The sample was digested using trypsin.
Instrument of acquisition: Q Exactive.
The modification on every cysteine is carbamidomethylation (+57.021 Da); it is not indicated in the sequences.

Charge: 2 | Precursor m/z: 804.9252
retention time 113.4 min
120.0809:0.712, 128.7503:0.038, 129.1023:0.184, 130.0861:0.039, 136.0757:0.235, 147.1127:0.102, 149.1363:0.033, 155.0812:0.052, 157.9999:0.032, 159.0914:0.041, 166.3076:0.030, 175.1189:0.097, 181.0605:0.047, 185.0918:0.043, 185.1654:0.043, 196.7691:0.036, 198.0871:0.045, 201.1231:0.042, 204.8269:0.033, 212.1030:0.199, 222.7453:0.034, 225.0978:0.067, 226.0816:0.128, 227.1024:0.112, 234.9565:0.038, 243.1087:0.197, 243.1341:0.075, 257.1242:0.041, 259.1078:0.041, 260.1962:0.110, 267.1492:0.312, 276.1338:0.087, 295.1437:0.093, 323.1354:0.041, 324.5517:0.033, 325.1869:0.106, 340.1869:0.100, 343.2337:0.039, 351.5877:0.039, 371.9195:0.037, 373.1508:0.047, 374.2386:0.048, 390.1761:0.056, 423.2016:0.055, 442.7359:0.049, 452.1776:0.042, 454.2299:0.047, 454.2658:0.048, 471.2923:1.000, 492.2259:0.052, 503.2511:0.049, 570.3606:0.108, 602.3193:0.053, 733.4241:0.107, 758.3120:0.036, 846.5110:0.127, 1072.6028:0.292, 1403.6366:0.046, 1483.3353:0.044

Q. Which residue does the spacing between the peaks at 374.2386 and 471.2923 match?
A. The interval measures 97.0537 and matches proline (P), residue mass 97.0528.

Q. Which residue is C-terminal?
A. Lysine (K).

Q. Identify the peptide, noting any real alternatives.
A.
- FFQNPELYVPNLK, 0.99

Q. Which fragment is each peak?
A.
mz,ion
147.1127,y1
260.1962,y2
374.2386,y3
471.2923,y4
570.3606,y5
733.4241,y6
846.5110,y7
1072.6028,y9
295.1437,b2
423.2016,b3
129.1023,y1-H2O
130.0861,y1-NH3
454.2658,y4-NH3
267.1492,a2
212.1030,internal NP
227.1024,internal PE
243.1087,internal QN
243.1341,internal EL
276.1338,internal FQ
325.1869,internal PNL
340.1869,internal PEL
390.1761,internal FQN
454.2299,internal NPEL
503.2511,internal PELY
602.3193,internal PELYV
120.0809,immonium F
136.0757,immonium Y

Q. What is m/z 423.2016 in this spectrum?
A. mz=423.2016; ion=b3; description=the first 3 residues (FFQ), charge 1+

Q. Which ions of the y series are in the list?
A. y1, y2, y3, y4, y5, y6, y7 and y9.